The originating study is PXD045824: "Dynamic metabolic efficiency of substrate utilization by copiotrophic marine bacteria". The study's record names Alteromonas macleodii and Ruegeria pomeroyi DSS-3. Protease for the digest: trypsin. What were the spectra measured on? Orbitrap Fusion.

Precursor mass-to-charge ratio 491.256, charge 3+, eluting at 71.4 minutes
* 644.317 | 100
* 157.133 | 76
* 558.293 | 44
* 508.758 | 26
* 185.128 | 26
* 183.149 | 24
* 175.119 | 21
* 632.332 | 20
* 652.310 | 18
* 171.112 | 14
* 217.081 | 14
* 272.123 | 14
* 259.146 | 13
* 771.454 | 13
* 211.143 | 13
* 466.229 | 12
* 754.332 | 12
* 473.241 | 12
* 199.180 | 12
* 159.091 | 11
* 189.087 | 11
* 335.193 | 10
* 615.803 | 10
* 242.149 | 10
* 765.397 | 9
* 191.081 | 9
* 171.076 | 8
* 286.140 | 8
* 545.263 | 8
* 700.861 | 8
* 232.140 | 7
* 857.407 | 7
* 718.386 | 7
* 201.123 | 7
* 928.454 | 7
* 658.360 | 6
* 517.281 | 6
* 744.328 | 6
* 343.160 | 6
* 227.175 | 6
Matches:
#1 ALGDVAALEDERGR, firm
Modifications: none
Chemical formula: C60H102N20O23
Calculated monoisotopic mass: 1470.7427 Da
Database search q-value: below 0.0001
Organism: Ruegeria pomeroyi
Order taken from the database: A7-D10, E11-R12
Fragment ions: 157.133 a2 | 171.112 int LG | 175.119 y1 | 185.128 b2 | 232.140 y2 | 242.149 b3 | 259.146 y4²⁺ | 272.123 int GDV | 286.140 int LGD | 343.160 int GDVA | 473.241 y8²⁺ | 508.758 y9²⁺ | 517.281 y4 | 558.293 y10²⁺ | 615.803 y11²⁺ | 644.317 y12²⁺ | 700.861 y13²⁺ | 744.328 y6-NH3 | 857.407 y7-NH3 | 928.454 y8-NH3